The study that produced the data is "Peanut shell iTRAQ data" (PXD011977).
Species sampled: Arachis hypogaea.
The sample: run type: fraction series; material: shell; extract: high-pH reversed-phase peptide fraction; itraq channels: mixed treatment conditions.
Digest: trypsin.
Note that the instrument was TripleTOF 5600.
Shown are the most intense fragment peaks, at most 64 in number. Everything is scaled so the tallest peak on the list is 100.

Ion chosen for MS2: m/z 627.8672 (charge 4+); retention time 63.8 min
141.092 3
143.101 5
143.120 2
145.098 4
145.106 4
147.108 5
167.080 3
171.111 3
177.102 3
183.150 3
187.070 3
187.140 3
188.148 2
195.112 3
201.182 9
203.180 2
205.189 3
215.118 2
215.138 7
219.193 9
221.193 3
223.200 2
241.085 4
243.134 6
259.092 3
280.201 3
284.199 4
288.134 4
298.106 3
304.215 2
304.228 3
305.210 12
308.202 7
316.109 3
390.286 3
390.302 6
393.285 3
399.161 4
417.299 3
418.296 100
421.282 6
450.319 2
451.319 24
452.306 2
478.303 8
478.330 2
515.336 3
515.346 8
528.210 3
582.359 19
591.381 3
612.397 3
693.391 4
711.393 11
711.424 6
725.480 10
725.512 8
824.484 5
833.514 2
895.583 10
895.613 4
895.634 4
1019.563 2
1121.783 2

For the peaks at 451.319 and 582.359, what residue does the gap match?
The gap amounts to 131.040; the matching residue is methionine (M) at residue mass 131.040.

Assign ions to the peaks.
451.319 = y1+; 582.359 = y2+; 711.393 = y3+; 824.484 = y4+; 418.296 = b1+; 515.346 = b2+; 612.397 = b3+; 725.480 = b4+; 895.583 = b6+; 693.391 = y3-H2O+; 390.302 = a1+; 171.111 = IG internal; 187.070 = EG internal; 195.112 = PP internal; 215.138 = TI internal; 243.134 = LE internal; 259.092 = EE internal; 591.381 = PPIIGL internal; 305.210 = intact tag

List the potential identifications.
1) [iTRAQ8plex]-IPPIIGLLEEGFTIEMK[iTRAQ8plex] 99%

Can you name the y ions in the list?
y1, y2, y3 and y4.

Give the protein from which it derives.
Uncharacterized protein (Ahy_A05g023369, A0A445D3G2), residues 379 to 395; number of other genes with the same peptide: 1.

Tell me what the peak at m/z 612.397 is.
Ion b3+ is the peak at m/z 612.397: the first 3 residues (IPP), charge 1+.

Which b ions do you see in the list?
b1, b2, b3, b4 and b6.